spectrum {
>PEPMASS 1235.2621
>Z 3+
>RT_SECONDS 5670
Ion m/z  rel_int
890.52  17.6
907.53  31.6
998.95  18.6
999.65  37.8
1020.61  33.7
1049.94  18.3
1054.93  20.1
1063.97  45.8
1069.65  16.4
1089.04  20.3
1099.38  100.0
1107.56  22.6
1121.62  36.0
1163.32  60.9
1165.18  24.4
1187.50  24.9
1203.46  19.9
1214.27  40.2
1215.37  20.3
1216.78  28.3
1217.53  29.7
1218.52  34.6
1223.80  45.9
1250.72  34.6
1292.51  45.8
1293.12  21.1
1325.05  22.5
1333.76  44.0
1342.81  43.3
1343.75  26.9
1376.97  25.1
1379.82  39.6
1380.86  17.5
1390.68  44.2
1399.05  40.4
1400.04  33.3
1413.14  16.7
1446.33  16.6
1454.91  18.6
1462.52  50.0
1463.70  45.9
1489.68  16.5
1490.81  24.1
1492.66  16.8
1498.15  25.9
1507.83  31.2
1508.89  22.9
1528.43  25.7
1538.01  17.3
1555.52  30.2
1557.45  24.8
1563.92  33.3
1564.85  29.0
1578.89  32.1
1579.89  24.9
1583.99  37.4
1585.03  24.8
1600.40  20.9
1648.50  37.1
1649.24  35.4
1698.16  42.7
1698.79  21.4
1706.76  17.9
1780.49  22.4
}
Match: TSEFLWQEGHTLHETAEEAQEETIQQLEVYK, 0.90
Protein's organism: Clostridioides difficile
Precursor neutral mass: 3702.764 Da
Order not shown by the fragments: T1-L5, W6-H13, E14-E17, Q25-L27, Y30-K31
Annotation: y7 = 907.53, b17++ = 998.95, y8 = 1020.61, b18++ = 1063.97, y18++ = 1069.65, b19++ or b28+++ = 1099.38, y9 = 1121.62, b20++ = 1163.32, y10 = 1250.72, b22++ = 1292.51, b23++ = 1342.81, y11 = 1379.82, y11 13C = 1380.86, b24++ = 1399.05, y12-NH3 = 1490.81, y12 = 1507.83, y12 13C = 1508.89, y26++ = 1563.92, y13 = 1578.89, y13 13C = 1579.89, b27++ = 1583.99, b28++ = 1648.50, b29++ = 1698.16

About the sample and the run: The sample under study is from Clostridioides difficile 630. Enzyme: trypsin. Acquisition details: instrument LTQ Orbitrap Velos, fragmentation CID. Low-resolution MS/MS; allow 0.5 m/z on fragment masses.